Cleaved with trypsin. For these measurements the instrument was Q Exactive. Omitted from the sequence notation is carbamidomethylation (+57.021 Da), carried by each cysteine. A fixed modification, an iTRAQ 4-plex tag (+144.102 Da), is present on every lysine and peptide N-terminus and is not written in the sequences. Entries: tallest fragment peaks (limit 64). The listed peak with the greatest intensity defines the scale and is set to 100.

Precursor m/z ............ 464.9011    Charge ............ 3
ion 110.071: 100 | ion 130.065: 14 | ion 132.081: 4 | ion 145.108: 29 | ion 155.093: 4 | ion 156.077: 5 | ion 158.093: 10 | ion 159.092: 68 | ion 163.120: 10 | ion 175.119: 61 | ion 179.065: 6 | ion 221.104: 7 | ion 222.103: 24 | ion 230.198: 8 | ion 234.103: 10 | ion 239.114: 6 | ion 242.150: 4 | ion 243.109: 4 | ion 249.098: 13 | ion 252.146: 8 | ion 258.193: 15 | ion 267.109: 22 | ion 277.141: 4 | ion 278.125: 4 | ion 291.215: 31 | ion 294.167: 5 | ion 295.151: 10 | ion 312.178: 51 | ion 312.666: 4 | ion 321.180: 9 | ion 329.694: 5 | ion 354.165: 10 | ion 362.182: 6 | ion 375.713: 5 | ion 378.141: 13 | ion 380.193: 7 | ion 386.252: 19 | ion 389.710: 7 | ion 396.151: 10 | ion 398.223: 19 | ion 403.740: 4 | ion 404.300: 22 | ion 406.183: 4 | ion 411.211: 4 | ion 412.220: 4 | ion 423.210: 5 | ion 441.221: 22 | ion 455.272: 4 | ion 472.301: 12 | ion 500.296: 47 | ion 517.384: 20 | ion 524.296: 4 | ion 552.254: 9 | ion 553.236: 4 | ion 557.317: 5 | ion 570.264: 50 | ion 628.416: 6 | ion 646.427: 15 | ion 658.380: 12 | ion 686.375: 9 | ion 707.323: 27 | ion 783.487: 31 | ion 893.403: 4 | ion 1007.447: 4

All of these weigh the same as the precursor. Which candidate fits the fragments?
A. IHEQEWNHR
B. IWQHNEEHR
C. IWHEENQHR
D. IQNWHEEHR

Choice D (IQNWHEEHR).

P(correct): 99%
Peak annotations: H immonium at 110.071, W immonium at 159.092, y1 at 175.119, y2 at 312.178, y4 at 570.264, b3 at 500.296, whole tag at 145.108, y5 at 707.323, y3 at 441.221, internal-HE at 267.109, b2 at 386.252, b1 at 258.193, internal-HEE-H2O at 378.141, internal-HE-H2O at 249.098, a4 at 658.380, a3 at 472.301, y2-NH3 at 295.151, internal-HEE at 396.151, y1-NH3 at 158.093, y5++ at 354.165, y4-H2O at 552.254, b4 at 686.375, a1 at 230.198, internal-HE-CO at 239.114, y2-H2O at 294.167, y3-H2O at 423.210, y4-NH3 at 553.236, b5++ at 412.220, y7 at 1007.447, internal-QN at 243.109, y6 at 893.403